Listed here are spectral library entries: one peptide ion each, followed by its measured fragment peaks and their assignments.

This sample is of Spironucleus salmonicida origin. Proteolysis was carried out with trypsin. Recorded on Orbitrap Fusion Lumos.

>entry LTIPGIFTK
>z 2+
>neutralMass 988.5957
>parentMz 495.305
# m/z,relative abundance,annotation
122.081,100,
129.102,2,y1-H2O
142.122,2,
152.106,2,
155.081,5,internal-PG
169.133,2,
171.098,2,
187.143,14,a2
197.128,15,b2-H2O
205.443,2,
211.093,11,
215.138,19,b2
233.963,2,
251.124,8,
267.119,4,
267.155,9,
268.165,15,internal-IPG
293.135,2,
307.113,24,
307.150,19,
323.145,4,
331.695,11,y6²⁺
387.237,10,
395.227,13,y3
411.170,2,
415.231,11,internal-PGIF
498.267,5,
565.331,15,y5
644.372,4,y6-H2O
662.384,96,y6
775.465,22,y7
876.515,5,y8
971.562,4,
971.694,7,
971.778,4,
Confidence: very high, 99%

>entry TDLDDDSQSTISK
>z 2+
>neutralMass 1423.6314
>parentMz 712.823
# m/z,relative abundance,annotation
143.771,5,
171.076,11,
189.087,11,a2
217.081,53,b2
234.144,30,y2
241.969,6,
445.194,8,b4
448.277,8,y4
452.052,9,
465.604,9,
504.655,11,
504.695,26,
535.307,30,y5
554.269,13,
584.009,14,
587.394,13,
593.955,54,
594.366,16,
594.818,72,
594.872,33,
603.200,57,
615.983,53,
629.212,100,
632.322,58,
634.670,52,
639.338,46,
651.232,39,
651.623,45,
669.360,38,
680.140,43,
706.124,10,
708.171,54,
708.239,15,
728.612,12,
750.395,24,y7
865.424,38,y8
967.081,8,
971.735,10,
971.853,10,
971.949,12,
980.452,39,y9
1095.474,90,y10
1149.387,11,
1150.041,9,
1208.560,22,y11
Confidence: very high, 99%

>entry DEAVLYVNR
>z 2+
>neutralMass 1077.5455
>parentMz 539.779
# m/z,relative abundance,annotation
122.081,70,
129.102,10,
136.075,10,Y immonium
157.133,8,
175.119,9,y1
217.082,29,a2
245.076,68,b2
295.115,30,
300.062,14,
301.057,56,
316.113,52,b3
388.230,10,y3
398.697,9,
399.198,14,
418.034,16,
494.271,10,
494.474,10,
551.292,74,y4
587.348,44,
664.376,100,y5
687.372,10,
763.444,38,y6
834.484,30,y7
968.826,10,
968.976,13,
969.092,10,
969.202,11,
Confidence: very high, 99%

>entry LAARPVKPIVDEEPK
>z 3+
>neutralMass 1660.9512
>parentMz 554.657
# m/z,relative abundance,annotation
122.081,13,
129.102,24,y1-H2O
130.086,4,y1-NH3
136.075,38,
147.112,4,y1
157.133,12,a2
183.149,26,internal-PI-CO
185.128,6,b2
185.164,16,internal-IV-CO
207.112,27,
211.107,5,
211.143,12,internal-PI
213.159,15,internal-IV
218.149,6,
226.154,7,y2-H2O
228.134,5,
235.107,15,
244.164,59,y2
310.211,4,internal-PIV
326.242,4,
329.181,4,
341.188,13,
350.133,30,
355.196,6,y3-H2O
374.117,4,internal-DEE
379.740,7,
391.711,4,
411.222,6,
417.269,23,b8²⁺
437.254,6,
459.813,12,
463.744,33,y8²⁺
472.772,12,
475.284,6,
495.762,11,
502.249,15,y4
506.137,37,
552.361,25,
580.390,17,a6
608.386,19,b6
617.275,18,y5
623.397,31,
625.412,16,
645.390,36,
681.364,44,
683.321,6,internal-PIVDEE
710.904,6,
716.343,66,y6
736.480,100,b7
739.422,15,y13²⁺
758.475,17,
774.935,27,y14²⁺
782.411,17,
829.427,19,y7
863.446,7,
873.502,36,
880.472,14,
890.456,6,
895.496,22,
926.477,39,y8
944.535,12,
971.963,7,
1567.103,5,
Confidence: very high, 99%